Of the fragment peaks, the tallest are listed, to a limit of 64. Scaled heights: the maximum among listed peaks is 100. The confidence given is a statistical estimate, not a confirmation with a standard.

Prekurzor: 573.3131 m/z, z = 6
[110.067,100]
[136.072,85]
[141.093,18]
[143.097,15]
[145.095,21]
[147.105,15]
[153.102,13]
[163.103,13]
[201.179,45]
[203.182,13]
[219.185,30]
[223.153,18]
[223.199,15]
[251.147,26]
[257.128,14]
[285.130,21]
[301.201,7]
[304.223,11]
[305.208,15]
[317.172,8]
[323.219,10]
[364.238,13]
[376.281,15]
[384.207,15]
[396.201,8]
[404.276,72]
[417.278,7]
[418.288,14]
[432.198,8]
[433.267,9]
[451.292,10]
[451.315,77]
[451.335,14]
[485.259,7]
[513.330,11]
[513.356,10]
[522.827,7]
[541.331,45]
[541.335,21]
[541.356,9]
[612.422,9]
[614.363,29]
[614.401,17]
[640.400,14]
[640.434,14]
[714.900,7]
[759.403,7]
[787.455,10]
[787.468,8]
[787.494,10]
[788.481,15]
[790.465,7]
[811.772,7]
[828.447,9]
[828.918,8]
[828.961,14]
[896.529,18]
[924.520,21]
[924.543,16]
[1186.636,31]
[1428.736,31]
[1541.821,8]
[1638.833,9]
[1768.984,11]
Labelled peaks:
- y1, 451.315
- b1, 404.276
- b2, 541.335
- b3, 640.400
- b4, 787.468
- b5, 924.543
- b7, 1186.636
- b9, 1428.736
- b10, 1541.821
- b11²⁺, 828.447
- b11-NH3, 1638.833
- a1, 376.281
- a3, 612.422
Interpretation: [iTRAQ8plex]-VHVFHFDQNLNLLHIGNEIEFYK[iTRAQ8plex], probable
Elemental formula: C147[13C]14H240N40[15N]2O41 | Precursor mass error: -1.4 ppm | Intensity explained: 26% | Bonds covered: 10 of 22 | Stretches of unproven order: F6-D7, Q8-N9, L12-Y22

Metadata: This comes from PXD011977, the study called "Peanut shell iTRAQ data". Species sampled: Arachis hypogaea. Sample details: run type: fraction series; material: shell; extract: high-pH reversed-phase peptide fraction; itraq channels: mixed treatment conditions. Digestion enzyme: trypsin. These spectra were measured on TripleTOF 5600.